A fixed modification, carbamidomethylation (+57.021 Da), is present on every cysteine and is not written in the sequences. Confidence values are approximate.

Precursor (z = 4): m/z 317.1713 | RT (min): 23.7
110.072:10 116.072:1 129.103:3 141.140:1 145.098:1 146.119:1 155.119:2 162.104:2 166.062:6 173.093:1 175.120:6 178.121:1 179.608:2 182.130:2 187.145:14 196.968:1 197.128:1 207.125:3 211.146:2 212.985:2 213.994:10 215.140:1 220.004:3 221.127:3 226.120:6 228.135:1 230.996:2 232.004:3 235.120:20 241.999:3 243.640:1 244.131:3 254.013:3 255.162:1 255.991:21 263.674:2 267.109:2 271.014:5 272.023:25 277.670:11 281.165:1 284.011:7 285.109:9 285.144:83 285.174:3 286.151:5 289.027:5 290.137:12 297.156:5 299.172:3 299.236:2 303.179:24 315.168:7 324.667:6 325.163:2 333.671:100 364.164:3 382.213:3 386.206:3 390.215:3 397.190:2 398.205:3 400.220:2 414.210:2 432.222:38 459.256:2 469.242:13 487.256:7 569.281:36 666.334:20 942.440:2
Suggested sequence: DKAATLPHEQR
Assignment confidence: firm
Mods: none
Molecular formula: C53H88N18O18
Calculated mass: 1264.6524 Da
Precursor mass error: +2.9 ppm
Matched intensity: 71%
Bond coverage: 9 of 10
Protein's organism: Homo sapiens
Precursor neutral mass: 1264.656 Da
Order not shown by the fragments: D1-K2
Peaks accounted for: 175.120 [y1] | 303.179 [y2] | 432.222 [y3] | 569.281 [y4] | 285.144 [y4^2+] | 666.334 [y5] | 333.671 [y5^2+] | 390.215 [y6^2+] | 244.131 [b2] | 315.168 [b3] | 386.206 [b4] | 487.256 [b5] | 286.151 [y2-NH3] | 414.210 [y3-H2O] | 324.667 [y5-H2O^2+] | 226.120 [b2-H2O] | 297.156 [b3-H2O] | 469.242 [b5-H2O] | 459.256 [a5] | 145.098 [internal-AT-CO] | 173.093 [internal-AT] | 187.145 [internal-TL-CO] | 197.128 [internal-TL-H2O] | 207.125 [internal-PH-CO] | 211.146 [internal-LP] | 215.140 [internal-TL] | 235.120 [internal-PH] | 267.109 [internal-HE] | 364.164 [internal-PHE] | 110.072 [H immonium]

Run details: Organism of origin: Homo sapiens. The proteins underwent trypsin digestion. Fragmentation: HCD.